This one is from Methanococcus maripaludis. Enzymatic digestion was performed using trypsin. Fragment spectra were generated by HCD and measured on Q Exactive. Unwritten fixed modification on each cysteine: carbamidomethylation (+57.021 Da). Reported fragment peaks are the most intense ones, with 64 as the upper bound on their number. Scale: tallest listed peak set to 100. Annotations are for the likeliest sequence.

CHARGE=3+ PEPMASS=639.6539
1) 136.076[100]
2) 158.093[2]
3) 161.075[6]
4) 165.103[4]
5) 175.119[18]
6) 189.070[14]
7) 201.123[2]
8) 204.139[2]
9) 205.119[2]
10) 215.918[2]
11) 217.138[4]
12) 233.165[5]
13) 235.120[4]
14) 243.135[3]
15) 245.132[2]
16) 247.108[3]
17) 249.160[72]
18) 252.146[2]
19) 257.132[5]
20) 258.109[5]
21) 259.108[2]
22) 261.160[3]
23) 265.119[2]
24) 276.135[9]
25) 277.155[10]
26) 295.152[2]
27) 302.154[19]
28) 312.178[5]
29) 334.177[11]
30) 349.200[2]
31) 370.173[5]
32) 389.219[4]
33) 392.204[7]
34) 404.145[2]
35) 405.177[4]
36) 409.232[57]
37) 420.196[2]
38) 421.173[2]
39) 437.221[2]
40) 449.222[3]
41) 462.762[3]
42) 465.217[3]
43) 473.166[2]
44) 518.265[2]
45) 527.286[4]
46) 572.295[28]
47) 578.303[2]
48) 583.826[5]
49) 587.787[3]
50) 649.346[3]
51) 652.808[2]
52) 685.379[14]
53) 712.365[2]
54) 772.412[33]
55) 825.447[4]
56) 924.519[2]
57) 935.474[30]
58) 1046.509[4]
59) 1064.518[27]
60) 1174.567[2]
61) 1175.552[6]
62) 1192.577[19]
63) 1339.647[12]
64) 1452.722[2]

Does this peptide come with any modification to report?
No, there is none to report.

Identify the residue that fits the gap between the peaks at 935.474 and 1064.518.
The residue mass of glutamate (E) is 129.043, which matches the gap of 129.044.

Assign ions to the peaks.
y1 +R at 175.119 | y2 +H at 312.178 | y3 +P at 409.232 | y3²⁺ at 205.119 | y4 +Y at 572.295 | y5 +L at 685.379 | y6 +S at 772.412 | y7 +Y at 935.474 | y8 +E at 1064.518 | y9 +Q at 1192.577 | y10 +F at 1339.647 | y11 +L at 1452.722 | b2 +YI at 277.155 | b3 +G at 334.177 | b4 +M at 465.217 | b5 +L at 578.303 | y1-NH3 at 158.093 | y2-NH3 at 295.152 | y3-NH3 at 392.204 | y8-H2O at 1046.509 | y9-H2O at 1174.567 | y9-NH3 at 1175.552 | y9-H2O²⁺ at 587.787 | a2 at 249.160 | a4 at 437.221 | internal GM-CO at 161.075 | internal GM at 189.070 | internal SL at 201.123 | internal ML-CO at 217.138 | internal LF-CO at 233.165 | internal PH at 235.120 | internal ML at 245.132 | internal QE at 258.109 | internal LF at 261.160 | internal FQ at 276.135 | internal IGM at 302.154 | internal LFQ at 389.219 | internal FQE at 405.177 | internal QEY at 421.173 | internal GMLF at 449.222 | internal LFQE at 518.265 | Y immonium at 136.076

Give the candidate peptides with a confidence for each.
YIGMLFQEYSLYPHR
ID confidence: 99%

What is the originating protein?
Glycine betaine/carnitine/choline transport ATP-binding protein OpuCA (opuCA, A0A2L1C9A1), residues 367 to 381 (other genes whose proteins hold it: 8).